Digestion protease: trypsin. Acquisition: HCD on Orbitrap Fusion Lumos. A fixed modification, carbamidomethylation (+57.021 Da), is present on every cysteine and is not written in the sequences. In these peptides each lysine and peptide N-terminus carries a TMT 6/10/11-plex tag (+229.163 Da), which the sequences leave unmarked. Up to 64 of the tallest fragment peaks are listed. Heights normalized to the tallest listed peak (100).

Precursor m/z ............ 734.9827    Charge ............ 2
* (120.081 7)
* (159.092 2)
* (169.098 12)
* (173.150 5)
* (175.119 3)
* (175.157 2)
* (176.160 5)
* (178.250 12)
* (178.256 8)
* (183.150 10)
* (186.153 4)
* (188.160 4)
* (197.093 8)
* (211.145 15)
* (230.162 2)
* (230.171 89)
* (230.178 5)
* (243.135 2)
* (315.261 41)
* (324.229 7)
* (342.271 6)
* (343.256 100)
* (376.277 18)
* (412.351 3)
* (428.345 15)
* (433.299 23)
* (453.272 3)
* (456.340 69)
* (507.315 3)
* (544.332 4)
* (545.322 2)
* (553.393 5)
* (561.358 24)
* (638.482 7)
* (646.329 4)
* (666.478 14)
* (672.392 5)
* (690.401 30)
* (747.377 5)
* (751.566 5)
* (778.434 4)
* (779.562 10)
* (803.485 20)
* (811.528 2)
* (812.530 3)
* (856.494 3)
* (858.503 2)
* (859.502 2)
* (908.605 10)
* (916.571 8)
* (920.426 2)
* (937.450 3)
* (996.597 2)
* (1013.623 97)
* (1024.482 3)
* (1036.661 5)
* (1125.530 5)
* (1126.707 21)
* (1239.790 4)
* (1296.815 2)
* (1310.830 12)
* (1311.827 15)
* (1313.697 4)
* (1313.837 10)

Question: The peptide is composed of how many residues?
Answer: Peptide length = 9 residues.

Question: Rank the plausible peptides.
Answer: LLPLIEQGK
Est. probability: 0.99
Alternative assignments: -

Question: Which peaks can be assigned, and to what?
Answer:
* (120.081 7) unassigned
* (159.092 2) unassigned
* (169.098 12) unassigned
* (173.150 5) unassigned
* (175.119 3) unassigned
* (175.157 2) unassigned
* (176.160 5) unassigned
* (178.250 12) unassigned
* (178.256 8) unassigned
* (183.150 10) int. LP-28
* (186.153 4) unassigned
* (188.160 4) unassigned
* (197.093 8) unassigned
* (211.145 15) int. LP
* (230.162 2) unassigned
* (230.171 89) whole tag
* (230.178 5) unassigned
* (243.135 2) int. IE
* (315.261 41) a1
* (324.229 7) int. LPL
* (342.271 6) unassigned
* (343.256 100) b1
* (376.277 18) y1
* (412.351 3) unassigned
* (428.345 15) a2
* (433.299 23) y2
* (453.272 3) int. PLIE
* (456.340 69) b2
* (507.315 3) y7^2
* (544.332 4) y3-17
* (545.322 2) unassigned
* (553.393 5) b3
* (561.358 24) y3
* (638.482 7) a4
* (646.329 4) unassigned
* (666.478 14) b4
* (672.392 5) y4-18
* (690.401 30) y4
* (747.377 5) unassigned
* (751.566 5) a5
* (778.434 4) unassigned
* (779.562 10) b5
* (803.485 20) y5
* (811.528 2) unassigned
* (812.530 3) unassigned
* (856.494 3) unassigned
* (858.503 2) unassigned
* (859.502 2) unassigned
* (908.605 10) b6
* (916.571 8) y6
* (920.426 2) unassigned
* (937.450 3) unassigned
* (996.597 2) y7-17
* (1013.623 97) y7
* (1024.482 3) unassigned
* (1036.661 5) b7
* (1125.530 5) unassigned
* (1126.707 21) y8
* (1239.790 4) unassigned
* (1296.815 2) unassigned
* (1310.830 12) unassigned
* (1311.827 15) unassigned
* (1313.697 4) unassigned
* (1313.837 10) unassigned

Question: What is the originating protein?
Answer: Anti-sigma factor antagonist (Dhaf_4431, B8FVN4), residues 32 to 40.